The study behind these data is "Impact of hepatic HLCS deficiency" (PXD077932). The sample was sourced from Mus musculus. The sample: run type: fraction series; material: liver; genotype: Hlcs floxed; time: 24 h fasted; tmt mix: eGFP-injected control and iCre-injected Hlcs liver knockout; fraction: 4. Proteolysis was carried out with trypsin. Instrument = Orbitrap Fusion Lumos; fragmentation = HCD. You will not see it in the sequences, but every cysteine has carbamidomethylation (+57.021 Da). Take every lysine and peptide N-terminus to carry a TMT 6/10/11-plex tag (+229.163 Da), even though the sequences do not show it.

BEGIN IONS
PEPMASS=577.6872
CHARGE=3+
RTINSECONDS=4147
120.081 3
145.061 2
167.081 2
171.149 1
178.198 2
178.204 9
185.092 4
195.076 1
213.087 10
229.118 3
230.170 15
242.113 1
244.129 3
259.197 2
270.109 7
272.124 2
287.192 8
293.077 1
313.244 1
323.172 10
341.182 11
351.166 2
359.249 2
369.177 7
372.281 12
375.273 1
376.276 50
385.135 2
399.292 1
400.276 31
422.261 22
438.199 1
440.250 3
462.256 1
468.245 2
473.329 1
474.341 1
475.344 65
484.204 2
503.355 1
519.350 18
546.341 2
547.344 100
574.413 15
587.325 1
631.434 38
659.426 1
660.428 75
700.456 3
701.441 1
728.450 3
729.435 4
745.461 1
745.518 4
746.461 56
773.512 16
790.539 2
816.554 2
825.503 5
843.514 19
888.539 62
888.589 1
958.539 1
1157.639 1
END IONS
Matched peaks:
y1	376.28
y2	475.34
y3	574.41
y4	631.43
y5	746.46
y6	843.51
y6^2	422.26
y7	958.54
b1	287.19
b2	400.28
b3	547.34
b4	660.43
b5	773.51
b6	888.54
b9	1157.64
y1-17	359.25
y5-17	729.44
a1	259.20
a2	372.28
a3	519.35
a5	745.52
internal DP-28	185.09
internal DP	213.09
internal ID	229.12
internal PN(deam)G	270.11
internal N(deam)GV	272.12
internal PN(deam)GV	369.18
internal DPN(deam)G	385.14
internal PN(deam)GVV	468.25
imm F	120.08
tag ion	230.17
Match: GLFIIDPN(deam)GVVK
Conf.: 99%
Mods: deamidation on N8; Elemental formula: C76[13C]8H137N15[15N]2O21; Calculated mass: 1730.0384 Da; Error: +0.8 ppm; Explained intensity: 89%; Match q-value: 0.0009; Observed mass: 1730.040 Da